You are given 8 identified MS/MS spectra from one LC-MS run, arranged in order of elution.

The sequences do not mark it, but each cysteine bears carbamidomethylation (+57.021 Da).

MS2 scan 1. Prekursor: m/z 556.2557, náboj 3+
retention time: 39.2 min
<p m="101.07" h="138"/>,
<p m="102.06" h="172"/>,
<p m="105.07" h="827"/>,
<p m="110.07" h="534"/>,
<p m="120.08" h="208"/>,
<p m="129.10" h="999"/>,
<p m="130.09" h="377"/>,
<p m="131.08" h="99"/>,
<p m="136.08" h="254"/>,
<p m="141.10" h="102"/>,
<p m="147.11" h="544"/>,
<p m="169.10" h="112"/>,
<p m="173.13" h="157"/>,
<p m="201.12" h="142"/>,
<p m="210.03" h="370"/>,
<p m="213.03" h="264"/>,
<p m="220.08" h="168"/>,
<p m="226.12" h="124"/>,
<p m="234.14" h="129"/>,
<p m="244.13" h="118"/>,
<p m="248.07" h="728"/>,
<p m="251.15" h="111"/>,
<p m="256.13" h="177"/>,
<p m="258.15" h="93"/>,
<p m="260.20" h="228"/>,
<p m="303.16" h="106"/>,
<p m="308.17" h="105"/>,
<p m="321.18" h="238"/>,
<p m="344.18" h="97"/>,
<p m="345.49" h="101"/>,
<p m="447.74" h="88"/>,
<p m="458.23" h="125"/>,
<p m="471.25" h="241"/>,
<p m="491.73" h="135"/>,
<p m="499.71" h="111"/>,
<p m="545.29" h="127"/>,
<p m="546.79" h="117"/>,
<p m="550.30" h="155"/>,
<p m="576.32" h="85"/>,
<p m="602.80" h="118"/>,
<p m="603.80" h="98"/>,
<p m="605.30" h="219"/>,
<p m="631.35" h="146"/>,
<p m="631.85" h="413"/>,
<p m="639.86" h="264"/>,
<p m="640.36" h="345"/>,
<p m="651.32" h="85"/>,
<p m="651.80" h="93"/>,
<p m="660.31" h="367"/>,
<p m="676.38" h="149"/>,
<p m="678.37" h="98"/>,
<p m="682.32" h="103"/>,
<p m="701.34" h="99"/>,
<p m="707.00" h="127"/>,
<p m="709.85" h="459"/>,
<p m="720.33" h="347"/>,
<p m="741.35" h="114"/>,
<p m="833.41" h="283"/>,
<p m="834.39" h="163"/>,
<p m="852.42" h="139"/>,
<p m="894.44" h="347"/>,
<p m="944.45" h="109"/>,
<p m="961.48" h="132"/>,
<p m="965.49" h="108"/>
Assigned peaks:
m/z 101.07: immonium Q
m/z 110.07: immonium H
m/z 120.08: immonium F
m/z 129.10: y1-18
m/z 130.09: y1-17
m/z 147.11: y1
m/z 220.08: a2
m/z 234.14: y2
m/z 244.13: int DK
m/z 248.07: b2
m/z 303.16: y5(2+)
m/z 321.18: y3
m/z 458.23: y4
m/z 545.29: y9(2+)
m/z 602.80: y10(2+)
m/z 605.30: y5
m/z 651.32: y11-18(2+)
m/z 651.80: y11-17(2+)
m/z 660.31: y11(2+)
m/z 701.34: y12-17(2+)
m/z 709.85: y12(2+)
m/z 720.33: y6
m/z 833.41: y7
m/z 944.45: y8-17
m/z 961.48: y8
Hits:
1. SCVDDKQLDFHSSK isolated at M+1	99%
Formula: C69H108N20O26S; Backbone bonds with an ion: 12 of 13

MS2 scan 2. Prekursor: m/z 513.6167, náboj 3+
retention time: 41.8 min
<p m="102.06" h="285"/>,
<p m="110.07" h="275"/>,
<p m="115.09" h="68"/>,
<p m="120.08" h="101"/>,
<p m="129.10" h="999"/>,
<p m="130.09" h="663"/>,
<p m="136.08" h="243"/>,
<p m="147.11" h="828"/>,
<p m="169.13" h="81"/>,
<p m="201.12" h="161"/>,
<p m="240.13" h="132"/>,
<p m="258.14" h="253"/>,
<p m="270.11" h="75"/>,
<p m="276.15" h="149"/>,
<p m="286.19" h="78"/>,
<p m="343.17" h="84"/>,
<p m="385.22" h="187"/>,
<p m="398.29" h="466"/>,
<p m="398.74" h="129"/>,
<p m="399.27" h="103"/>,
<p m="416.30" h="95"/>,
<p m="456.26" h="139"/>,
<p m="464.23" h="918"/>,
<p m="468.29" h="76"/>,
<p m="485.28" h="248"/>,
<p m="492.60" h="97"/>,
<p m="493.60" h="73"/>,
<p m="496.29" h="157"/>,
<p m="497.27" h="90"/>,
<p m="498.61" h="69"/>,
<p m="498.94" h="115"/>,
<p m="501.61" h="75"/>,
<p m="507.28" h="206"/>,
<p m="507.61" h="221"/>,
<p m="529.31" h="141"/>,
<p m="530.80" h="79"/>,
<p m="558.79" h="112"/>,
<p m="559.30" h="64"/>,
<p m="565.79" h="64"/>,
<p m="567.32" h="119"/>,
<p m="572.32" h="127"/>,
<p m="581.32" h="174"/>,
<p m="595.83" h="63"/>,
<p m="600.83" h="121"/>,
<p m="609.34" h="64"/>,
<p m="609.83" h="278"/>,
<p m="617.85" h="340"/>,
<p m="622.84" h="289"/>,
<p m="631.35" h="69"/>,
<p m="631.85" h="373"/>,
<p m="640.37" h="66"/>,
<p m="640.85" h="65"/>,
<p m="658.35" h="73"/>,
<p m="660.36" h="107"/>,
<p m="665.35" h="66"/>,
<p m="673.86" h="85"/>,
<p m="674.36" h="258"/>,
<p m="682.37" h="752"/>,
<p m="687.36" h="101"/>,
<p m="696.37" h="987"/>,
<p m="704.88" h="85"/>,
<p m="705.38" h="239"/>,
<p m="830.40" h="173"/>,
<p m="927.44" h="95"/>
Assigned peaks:
m/z 102.06: immonium E
m/z 129.10: y1-18
m/z 130.09: y1-17
m/z 136.08: immonium Y
m/z 147.11: y1
m/z 258.14: y2-18
m/z 276.15: y2
m/z 343.17: b3
m/z 398.74: b7(2+)
m/z 456.26: b4
m/z 507.28: precursor-18(3+)
m/z 507.61: precursor-17(3+)
m/z 530.80: b9(2+)
m/z 572.32: b10-18(2+)
m/z 581.32: b10(2+)
m/z 622.84: b11-18(2+)
m/z 631.85: b11(2+)
m/z 640.37: b6
m/z 682.37: y12-18(2+)
m/z 687.36: b12-18(2+)
m/z 696.37: b12(2+)
Hits:
1. RGEILARYTTTEK isolated at M+1	99%
Formula: C66H112N20O22; Backbone bonds with an ion: 8 of 12

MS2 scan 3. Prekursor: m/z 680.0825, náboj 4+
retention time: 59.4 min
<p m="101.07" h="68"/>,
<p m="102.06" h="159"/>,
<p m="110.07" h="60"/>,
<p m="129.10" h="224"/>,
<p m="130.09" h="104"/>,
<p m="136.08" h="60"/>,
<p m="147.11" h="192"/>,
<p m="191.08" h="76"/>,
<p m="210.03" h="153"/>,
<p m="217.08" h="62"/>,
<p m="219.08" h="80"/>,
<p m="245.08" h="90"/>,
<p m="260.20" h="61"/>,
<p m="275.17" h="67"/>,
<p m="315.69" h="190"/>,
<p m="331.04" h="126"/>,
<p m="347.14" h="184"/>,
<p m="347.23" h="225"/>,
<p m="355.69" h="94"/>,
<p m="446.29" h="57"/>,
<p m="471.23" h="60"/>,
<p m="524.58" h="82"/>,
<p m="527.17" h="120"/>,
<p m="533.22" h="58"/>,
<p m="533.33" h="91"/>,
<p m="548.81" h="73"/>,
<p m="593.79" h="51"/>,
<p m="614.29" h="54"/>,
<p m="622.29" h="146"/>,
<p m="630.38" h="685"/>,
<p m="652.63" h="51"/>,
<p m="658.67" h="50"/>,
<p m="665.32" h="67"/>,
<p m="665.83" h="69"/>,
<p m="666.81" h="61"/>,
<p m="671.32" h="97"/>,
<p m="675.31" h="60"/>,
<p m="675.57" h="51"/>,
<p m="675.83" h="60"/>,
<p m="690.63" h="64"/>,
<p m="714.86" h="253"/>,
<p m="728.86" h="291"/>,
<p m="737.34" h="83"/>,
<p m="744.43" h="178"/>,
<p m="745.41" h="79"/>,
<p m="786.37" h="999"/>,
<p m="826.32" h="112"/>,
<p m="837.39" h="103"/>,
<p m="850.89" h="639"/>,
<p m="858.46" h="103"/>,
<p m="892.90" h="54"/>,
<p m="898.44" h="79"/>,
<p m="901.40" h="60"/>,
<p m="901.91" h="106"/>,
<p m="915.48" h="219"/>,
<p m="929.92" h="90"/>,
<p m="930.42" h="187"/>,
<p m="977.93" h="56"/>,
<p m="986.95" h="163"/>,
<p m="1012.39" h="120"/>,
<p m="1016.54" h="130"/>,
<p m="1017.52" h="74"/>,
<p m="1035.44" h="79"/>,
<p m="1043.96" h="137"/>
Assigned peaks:
m/z 102.06: immonium E
m/z 129.10: y1-18
m/z 130.09: y1-17
m/z 147.11: y1
m/z 217.08: int DE-28
m/z 245.08: int DE
m/z 260.20: y2
m/z 315.69: y6(2+)
m/z 347.23: y3
m/z 446.29: y4
m/z 524.58: b15(3+)
m/z 533.33: y5
m/z 593.79: b11(2+)
m/z 622.29: b12(2+)
m/z 630.38: y6
m/z 675.57: precursor-17(4+)
m/z 728.86: b14(2+)
m/z 744.43: y7
m/z 786.37: b15(2+)
m/z 850.89: b16(2+)
m/z 858.46: y8
m/z 892.90: b17-17(2+)
m/z 901.40: b17(2+)
m/z 901.91: b17(2+) isotope
m/z 915.48: y9
m/z 929.92: b18(2+)
m/z 930.42: b18(2+) isotope
m/z 977.93: b19-18(2+)
m/z 986.95: b19(2+)
m/z 1016.54: y10
m/z 1035.44: b20-17(2+)
m/z 1043.96: b20(2+)
Hits:
1. VWNSRSRGGGEGNVDETGNNPSVSLK isolated at M+1	99%
Formula: C111H178N38O42; Backbone bonds with an ion: 14 of 25

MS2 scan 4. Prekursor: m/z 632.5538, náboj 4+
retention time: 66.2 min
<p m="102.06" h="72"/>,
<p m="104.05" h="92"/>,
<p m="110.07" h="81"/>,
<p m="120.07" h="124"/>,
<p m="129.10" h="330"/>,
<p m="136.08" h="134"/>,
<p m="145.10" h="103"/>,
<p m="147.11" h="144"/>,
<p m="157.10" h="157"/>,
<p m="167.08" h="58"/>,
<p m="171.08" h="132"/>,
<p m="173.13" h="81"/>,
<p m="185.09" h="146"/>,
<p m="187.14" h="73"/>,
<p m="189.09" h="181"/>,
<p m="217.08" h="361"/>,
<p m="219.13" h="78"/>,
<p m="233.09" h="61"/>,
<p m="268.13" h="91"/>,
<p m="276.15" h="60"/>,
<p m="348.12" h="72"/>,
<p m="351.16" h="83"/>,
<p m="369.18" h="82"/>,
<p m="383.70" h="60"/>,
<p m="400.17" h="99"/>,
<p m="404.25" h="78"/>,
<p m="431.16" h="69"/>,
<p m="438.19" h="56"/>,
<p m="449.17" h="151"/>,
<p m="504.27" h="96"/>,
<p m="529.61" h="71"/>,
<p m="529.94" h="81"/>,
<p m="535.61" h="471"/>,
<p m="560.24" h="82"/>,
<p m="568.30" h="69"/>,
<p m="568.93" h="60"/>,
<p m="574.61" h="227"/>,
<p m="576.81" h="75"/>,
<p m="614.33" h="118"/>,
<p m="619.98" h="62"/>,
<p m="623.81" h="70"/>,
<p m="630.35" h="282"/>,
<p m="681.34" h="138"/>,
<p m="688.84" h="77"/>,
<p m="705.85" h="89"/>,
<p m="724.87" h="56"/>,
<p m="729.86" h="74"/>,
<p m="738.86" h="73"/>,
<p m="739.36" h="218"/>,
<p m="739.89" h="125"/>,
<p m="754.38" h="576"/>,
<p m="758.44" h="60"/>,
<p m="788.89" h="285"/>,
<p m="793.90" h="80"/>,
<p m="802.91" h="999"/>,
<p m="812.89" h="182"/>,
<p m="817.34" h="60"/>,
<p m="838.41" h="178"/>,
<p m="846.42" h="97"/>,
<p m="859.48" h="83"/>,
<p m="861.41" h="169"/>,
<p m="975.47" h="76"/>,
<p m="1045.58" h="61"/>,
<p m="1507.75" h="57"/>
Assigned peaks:
m/z 102.06: immonium E
m/z 104.05: immonium M
m/z 129.10: y1-18
m/z 136.08: immonium Y
m/z 147.11: y1
m/z 157.10: int PS-28
m/z 167.08: int PS-18
m/z 185.09: int PS
m/z 189.09: a2
m/z 217.08: b2
m/z 233.09: int MT
m/z 276.15: y2
m/z 348.12: b3
m/z 369.18: int SPPS
m/z 404.25: y3
m/z 431.16: b4-18
m/z 449.17: b4
m/z 535.61: y14(3+)
m/z 560.24: int PPSYD
m/z 630.35: y5
m/z 705.85: y12(2+)
m/z 754.38: y13(2+)
m/z 758.44: y6
m/z 793.90: y14-18(2+)
m/z 802.91: y14(2+)
m/z 817.34: b8-18
m/z 846.42: y15(2+)
m/z 859.48: y7
m/z 1045.58: y9
m/z 1507.75: y13
Hits:
1. TDMTPSTTSPPSYDSVTKPEKEK isolated at M+1	99%
Formula: C107H172N26O42S; Backbone bonds with an ion: 14 of 22

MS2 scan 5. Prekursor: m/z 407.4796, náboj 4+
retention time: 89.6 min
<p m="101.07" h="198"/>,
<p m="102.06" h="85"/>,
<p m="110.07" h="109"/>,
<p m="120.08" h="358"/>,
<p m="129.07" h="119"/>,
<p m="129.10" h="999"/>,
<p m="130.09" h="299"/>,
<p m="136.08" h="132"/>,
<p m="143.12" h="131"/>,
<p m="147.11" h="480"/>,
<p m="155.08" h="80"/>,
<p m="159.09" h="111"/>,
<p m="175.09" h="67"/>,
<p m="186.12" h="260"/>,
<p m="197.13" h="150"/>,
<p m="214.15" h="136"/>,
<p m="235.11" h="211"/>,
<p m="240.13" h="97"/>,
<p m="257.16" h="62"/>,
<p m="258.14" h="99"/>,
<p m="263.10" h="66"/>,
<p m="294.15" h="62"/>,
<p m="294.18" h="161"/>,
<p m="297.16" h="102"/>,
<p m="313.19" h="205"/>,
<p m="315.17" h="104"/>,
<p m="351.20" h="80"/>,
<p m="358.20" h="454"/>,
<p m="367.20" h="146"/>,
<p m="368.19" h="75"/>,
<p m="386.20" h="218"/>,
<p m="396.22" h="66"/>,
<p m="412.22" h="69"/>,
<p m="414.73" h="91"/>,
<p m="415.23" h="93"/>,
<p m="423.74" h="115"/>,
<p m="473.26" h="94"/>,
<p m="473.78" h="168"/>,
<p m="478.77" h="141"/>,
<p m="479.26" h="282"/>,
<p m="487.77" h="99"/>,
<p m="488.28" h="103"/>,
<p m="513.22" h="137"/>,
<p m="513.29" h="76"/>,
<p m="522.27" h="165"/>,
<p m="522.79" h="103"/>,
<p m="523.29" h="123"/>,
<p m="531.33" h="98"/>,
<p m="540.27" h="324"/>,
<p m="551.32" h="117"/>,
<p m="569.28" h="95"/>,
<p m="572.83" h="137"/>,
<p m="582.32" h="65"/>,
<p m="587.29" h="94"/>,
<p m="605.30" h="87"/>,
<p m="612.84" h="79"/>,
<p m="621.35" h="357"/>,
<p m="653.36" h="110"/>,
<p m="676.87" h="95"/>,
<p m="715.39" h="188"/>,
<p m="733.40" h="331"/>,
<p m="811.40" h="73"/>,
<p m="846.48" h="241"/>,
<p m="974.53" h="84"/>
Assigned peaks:
m/z 101.07: a2
m/z 102.06: immonium E
m/z 120.08: b3-18(2+)
m/z 129.07: b2
m/z 129.10: y1-18
m/z 130.09: y1-17
m/z 147.11: y1
m/z 155.08: int PG
m/z 159.09: immonium W
m/z 186.12: int GK
m/z 240.13: b3-17
m/z 257.16: b3
m/z 258.14: y2-18
m/z 297.16: int GKE-18
m/z 315.17: int GKE
m/z 358.20: y3-17
m/z 367.20: y5(2+)
m/z 368.19: b4-18
m/z 386.20: b4
m/z 396.22: int PGLQ
m/z 412.22: int GKEP
m/z 415.23: y6-17(2+)
m/z 423.74: y6(2+)
m/z 478.77: y7-18(2+)
m/z 479.26: y7-17(2+)
m/z 487.77: y7(2+)
m/z 488.28: y7(2+) isotope
m/z 522.27: b6-18
m/z 531.33: y4
m/z 540.27: b6
m/z 572.83: y9(2+)
m/z 587.29: int W(ox)RVE
m/z 612.84: y10-17(2+)
m/z 621.35: y10(2+)
m/z 653.36: b7
m/z 676.87: y11-18(2+)
m/z 715.39: y5-18
m/z 733.40: y5
m/z 846.48: y6
m/z 974.53: y7
Hits:
1. AGKEPGLQIW(ox)RVEK	90%
Formula: C73H119N21O21; Backbone bonds with an ion: 10 of 13

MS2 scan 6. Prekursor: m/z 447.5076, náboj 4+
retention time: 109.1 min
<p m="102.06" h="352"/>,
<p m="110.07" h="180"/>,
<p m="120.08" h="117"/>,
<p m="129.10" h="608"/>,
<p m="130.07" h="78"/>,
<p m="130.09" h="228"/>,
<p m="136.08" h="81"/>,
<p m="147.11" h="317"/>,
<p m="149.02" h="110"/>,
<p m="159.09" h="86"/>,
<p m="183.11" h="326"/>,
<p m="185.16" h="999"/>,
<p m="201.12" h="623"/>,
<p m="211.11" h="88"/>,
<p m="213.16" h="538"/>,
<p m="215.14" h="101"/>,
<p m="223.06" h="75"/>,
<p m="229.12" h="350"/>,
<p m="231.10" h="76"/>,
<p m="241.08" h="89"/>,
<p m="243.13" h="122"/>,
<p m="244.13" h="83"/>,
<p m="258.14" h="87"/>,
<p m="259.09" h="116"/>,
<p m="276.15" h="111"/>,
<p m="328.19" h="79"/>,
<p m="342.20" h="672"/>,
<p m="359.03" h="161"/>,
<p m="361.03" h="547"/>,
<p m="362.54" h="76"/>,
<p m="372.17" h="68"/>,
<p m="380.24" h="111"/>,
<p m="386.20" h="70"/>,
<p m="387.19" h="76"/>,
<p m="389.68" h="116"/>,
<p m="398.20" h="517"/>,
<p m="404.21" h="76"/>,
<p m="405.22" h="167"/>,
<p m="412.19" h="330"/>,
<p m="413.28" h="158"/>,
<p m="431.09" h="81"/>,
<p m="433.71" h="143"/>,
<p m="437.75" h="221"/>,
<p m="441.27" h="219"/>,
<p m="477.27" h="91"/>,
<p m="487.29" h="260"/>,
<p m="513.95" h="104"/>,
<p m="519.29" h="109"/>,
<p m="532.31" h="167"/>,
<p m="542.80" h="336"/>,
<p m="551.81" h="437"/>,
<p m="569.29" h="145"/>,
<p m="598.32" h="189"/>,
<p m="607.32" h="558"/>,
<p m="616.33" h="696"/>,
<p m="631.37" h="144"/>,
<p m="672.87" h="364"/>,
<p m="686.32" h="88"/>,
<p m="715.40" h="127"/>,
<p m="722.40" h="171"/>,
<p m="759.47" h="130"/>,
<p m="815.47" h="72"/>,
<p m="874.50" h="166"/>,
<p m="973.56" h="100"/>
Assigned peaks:
m/z 102.06: immonium E
m/z 129.10: y1-18
m/z 130.09: y1-17
m/z 147.11: y1
m/z 185.16: a2
m/z 201.12: int VE-28
m/z 211.11: int VE-18
m/z 213.16: b2
m/z 215.14: int IE-28
m/z 229.12: int VE
m/z 231.10: int EE-28
m/z 241.08: int EE-18
m/z 243.13: int IE
m/z 244.13: int N(deam)K
m/z 258.14: y2-18
m/z 259.09: int EE
m/z 276.15: y2
m/z 328.19: int VEV
m/z 342.20: b3
m/z 372.17: int IEE
m/z 380.24: y6(2+)
m/z 386.20: y3-18
m/z 387.19: y3-17
m/z 404.21: y3
m/z 413.28: a4
m/z 437.75: y7(2+)
m/z 441.27: b4
m/z 487.29: y8(2+)
m/z 532.31: y4
m/z 542.80: y9-18(2+)
m/z 551.81: y9(2+)
m/z 607.32: y10-18(2+)
m/z 616.33: y10(2+)
m/z 631.37: y5
m/z 672.87: y11(2+)
m/z 722.40: y12(2+)
m/z 759.47: y6
m/z 874.50: y7
m/z 973.56: y8
Hits:
1. LVEVIEEVN(deam)KVKQEK isolated at M+2	90%
Formula: C79H137N19O27; Backbone bonds with an ion: 13 of 14

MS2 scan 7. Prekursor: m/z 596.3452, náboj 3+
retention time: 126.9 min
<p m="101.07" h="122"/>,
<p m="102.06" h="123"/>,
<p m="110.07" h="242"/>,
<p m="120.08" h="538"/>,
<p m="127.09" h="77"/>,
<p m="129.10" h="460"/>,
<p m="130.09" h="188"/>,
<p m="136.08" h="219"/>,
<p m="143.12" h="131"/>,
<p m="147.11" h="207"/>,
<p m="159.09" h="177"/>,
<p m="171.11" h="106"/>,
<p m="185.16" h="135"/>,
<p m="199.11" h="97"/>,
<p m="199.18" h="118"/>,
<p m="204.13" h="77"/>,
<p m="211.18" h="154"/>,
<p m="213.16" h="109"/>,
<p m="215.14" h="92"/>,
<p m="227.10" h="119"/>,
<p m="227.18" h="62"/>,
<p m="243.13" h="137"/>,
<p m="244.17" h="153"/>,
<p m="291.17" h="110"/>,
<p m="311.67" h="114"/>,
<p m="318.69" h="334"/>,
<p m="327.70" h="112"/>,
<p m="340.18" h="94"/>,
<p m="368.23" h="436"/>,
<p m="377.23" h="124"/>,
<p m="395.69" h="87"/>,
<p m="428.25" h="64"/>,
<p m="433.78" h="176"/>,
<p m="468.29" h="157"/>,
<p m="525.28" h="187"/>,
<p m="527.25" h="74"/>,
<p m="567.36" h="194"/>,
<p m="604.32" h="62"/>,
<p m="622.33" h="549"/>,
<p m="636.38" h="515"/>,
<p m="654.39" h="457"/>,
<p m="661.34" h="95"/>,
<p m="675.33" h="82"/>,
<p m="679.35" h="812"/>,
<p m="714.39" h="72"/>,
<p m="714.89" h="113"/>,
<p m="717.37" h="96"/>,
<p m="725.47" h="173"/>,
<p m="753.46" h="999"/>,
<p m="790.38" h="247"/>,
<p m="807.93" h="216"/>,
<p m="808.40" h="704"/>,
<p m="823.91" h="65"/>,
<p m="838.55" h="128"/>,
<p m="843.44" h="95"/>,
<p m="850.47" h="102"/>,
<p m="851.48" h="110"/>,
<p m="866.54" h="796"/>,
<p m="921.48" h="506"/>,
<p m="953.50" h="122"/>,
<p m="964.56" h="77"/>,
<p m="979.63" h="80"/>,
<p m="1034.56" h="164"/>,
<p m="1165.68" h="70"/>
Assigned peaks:
m/z 102.06: immonium E
m/z 110.07: immonium H
m/z 129.10: y1-18
m/z 130.09: y1-17
m/z 147.11: y1
m/z 171.11: int TP-28
m/z 185.16: int LV-28
m/z 199.11: int TP
m/z 199.18: int LL-28
m/z 204.13: y2
m/z 213.16: int LV
m/z 215.14: int LE-28
m/z 227.18: int LL
m/z 243.13: int LE
m/z 291.17: y3
m/z 311.67: y6(2+)
m/z 318.69: b6-18(2+)
m/z 327.70: b6(2+)
m/z 340.18: y7(2+)
m/z 368.23: b7-18(2+)
m/z 377.23: b7(2+)
m/z 395.69: y8-18(2+)
m/z 433.78: b8(2+)
m/z 468.29: b4
m/z 525.28: y5
m/z 567.36: b5
m/z 604.32: y6-18
m/z 622.33: y6
m/z 636.38: b6-18
m/z 654.39: b6
m/z 661.34: y7-18
m/z 679.35: y7
m/z 725.47: a7
m/z 753.46: b7
m/z 790.38: y8-18
m/z 808.40: y8
m/z 838.55: a8
m/z 866.54: b8
m/z 921.48: y9
m/z 979.63: b9
m/z 1034.56: y10
m/z 1165.68: b11
Hits:
1. RTPLVSVLLEGPPHSGK	99%
Formula: C80H135N23O23; Backbone bonds with an ion: 12 of 16; Termini: one end was not made by the enzyme

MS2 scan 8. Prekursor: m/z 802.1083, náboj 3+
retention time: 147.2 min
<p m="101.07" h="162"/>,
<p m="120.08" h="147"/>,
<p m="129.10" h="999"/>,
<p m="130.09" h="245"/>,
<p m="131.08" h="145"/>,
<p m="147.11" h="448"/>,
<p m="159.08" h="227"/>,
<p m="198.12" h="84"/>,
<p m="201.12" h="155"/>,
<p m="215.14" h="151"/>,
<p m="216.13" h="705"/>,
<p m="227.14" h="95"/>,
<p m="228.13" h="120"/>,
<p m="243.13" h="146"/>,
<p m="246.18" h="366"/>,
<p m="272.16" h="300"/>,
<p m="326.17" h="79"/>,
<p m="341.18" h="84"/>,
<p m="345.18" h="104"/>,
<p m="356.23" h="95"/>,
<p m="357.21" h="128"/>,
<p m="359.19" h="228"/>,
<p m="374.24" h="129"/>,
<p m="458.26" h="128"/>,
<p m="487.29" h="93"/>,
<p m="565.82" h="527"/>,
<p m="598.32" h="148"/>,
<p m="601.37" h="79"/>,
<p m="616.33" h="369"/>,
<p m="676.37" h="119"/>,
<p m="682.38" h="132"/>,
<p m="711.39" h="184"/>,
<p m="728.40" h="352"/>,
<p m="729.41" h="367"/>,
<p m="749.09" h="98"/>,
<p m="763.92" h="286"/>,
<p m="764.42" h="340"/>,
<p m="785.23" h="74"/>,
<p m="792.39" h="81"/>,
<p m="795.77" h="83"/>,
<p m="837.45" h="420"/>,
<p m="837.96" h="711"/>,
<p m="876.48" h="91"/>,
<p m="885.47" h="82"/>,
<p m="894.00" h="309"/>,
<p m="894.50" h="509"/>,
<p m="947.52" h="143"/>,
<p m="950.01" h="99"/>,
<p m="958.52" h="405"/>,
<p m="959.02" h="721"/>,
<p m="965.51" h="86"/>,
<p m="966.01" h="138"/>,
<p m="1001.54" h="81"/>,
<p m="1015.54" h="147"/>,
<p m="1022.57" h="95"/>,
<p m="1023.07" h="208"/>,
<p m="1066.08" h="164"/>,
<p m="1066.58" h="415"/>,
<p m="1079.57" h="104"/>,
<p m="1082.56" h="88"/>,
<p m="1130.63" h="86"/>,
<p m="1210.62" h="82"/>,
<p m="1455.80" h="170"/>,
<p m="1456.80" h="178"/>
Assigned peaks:
m/z 101.07: immonium Q
m/z 120.08: immonium F
m/z 129.10: y1-18
m/z 130.09: y1-17
m/z 131.08: a2
m/z 147.11: y1
m/z 159.08: b2
m/z 198.12: int SK-18
m/z 201.12: int IS
m/z 215.14: int EI-28
m/z 216.13: int SK
m/z 228.13: int VQ
m/z 243.13: int EI
m/z 246.18: y2
m/z 272.16: b3
m/z 326.17: int PLD
m/z 341.18: b4-18
m/z 345.18: int SKE
m/z 356.23: y3-18
m/z 357.21: y3-17
m/z 359.19: b4
m/z 374.24: y3
m/z 458.26: int RMLG
m/z 487.29: b5
m/z 565.82: y10(2+)
m/z 598.32: b6-18
m/z 601.37: y6
m/z 616.33: b6
m/z 728.40: y13(2+)
m/z 729.41: b7
m/z 763.92: y14(2+)
m/z 764.42: y14(2+) isotope
m/z 795.77: precursor-17(3+)
m/z 837.45: y15(2+)
m/z 837.96: y15(2+) isotope
m/z 876.48: b8
m/z 894.00: y16(2+)
m/z 894.50: y16(2+) isotope
m/z 947.52: b9
m/z 950.01: y17-17(2+)
m/z 958.52: y17(2+)
m/z 959.02: y17(2+) isotope
m/z 965.51: b18(2+)
m/z 966.01: b18(2+) isotope
m/z 1022.57: y18(2+)
m/z 1023.07: y18(2+) isotope
m/z 1066.08: y19(2+)
m/z 1066.58: y19(2+) isotope
m/z 1130.63: y10
m/z 1455.80: y13
m/z 1456.80: y13 isotope
Hits:
1. SAISKEIFAPLDERMLGAVQVK isolated at M+2	99%
Formula: C107H180N28O32S; Backbone bonds with an ion: 14 of 21

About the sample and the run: The sample derives from Homo sapiens. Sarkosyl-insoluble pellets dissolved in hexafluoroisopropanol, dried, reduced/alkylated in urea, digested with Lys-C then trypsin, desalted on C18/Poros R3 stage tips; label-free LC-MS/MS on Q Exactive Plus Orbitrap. Sample details: material: brain; extract: sarkosyl-insoluble fraction; clinical group: Parkinson's disease; method: label-free LC-MS/MS, Q Exactive Plus. Digested with trypsin. Precursors were fragmented using HCD.